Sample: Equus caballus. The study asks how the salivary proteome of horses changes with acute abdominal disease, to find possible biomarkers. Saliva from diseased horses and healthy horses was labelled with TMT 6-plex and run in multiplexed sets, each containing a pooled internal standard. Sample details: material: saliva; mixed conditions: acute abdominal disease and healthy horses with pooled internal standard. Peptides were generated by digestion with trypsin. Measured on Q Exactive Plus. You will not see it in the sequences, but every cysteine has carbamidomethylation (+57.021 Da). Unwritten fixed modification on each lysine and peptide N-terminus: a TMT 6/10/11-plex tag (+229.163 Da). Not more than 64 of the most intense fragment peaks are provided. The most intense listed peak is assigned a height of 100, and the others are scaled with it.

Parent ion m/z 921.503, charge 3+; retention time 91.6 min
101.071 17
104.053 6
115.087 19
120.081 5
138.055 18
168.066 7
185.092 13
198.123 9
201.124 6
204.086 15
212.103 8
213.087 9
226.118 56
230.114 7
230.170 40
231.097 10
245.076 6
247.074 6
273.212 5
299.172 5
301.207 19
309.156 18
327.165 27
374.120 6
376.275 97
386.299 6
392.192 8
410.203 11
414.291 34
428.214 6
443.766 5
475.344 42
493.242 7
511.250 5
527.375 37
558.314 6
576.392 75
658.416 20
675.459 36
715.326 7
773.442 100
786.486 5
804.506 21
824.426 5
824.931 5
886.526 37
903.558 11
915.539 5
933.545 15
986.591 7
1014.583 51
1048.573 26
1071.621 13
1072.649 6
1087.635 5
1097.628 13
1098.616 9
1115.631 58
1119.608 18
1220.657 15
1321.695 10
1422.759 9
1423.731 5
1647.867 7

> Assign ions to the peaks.
376.28 -> y1 +K; 475.34 -> y2 +V; 576.39 -> y3 +T; 675.46 -> y4 +V; 804.51 -> y5 +E; 933.55 -> y6 +E; 1048.57 -> y7 +D; 1119.61 -> y8 +A; 1220.66 -> y9 +T; 1321.70 -> y10 +T; 1422.76 -> y11 +T; 1647.87 -> y13 +PQ; 301.21 -> b1 +A; 414.29 -> b2 +I; 527.38 -> b3 +I; 658.42 -> b4 +M; 773.44 -> b5 +D; 886.53 -> b6 +L; 1014.58 -> b7 +Q; 1115.63 -> b8 +T; 786.49 -> y5-H2O; 915.54 -> y6-H2O; 1097.63 -> b8-H2O; 273.21 -> a1; 386.30 -> a2; 986.59 -> a7; 1087.64 -> a8; 198.12 -> internal PQ-CO; 201.12 -> internal VT; 212.10 -> internal QT-H2O; 226.12 -> internal PQ; 230.11 -> internal QT; 245.08 -> internal DE; 247.07 -> internal MD; 309.16 -> internal QTP-H2O; 327.17 -> internal QTP; 374.12 -> internal DEE; 428.21 -> internal TPQT; 101.07 -> imm Q; 104.05 -> imm M; 230.17 -> intact tag

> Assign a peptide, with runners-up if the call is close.
AIIMDLQTPQTTTADEEVTVK, probability 0.99

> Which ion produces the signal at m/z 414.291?
The peak at m/z 414.291 comes from b2, that is, the first 2 residues (AI), charge 1+.

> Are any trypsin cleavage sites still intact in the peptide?
It has none.

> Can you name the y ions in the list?
y1, y2, y3, y4, y5, y6, y7, y8, y9, y10, y11 and y13.

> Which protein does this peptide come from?
Prolactin-inducible protein homolog (PIP, F6V6R7), residues 35 to 55.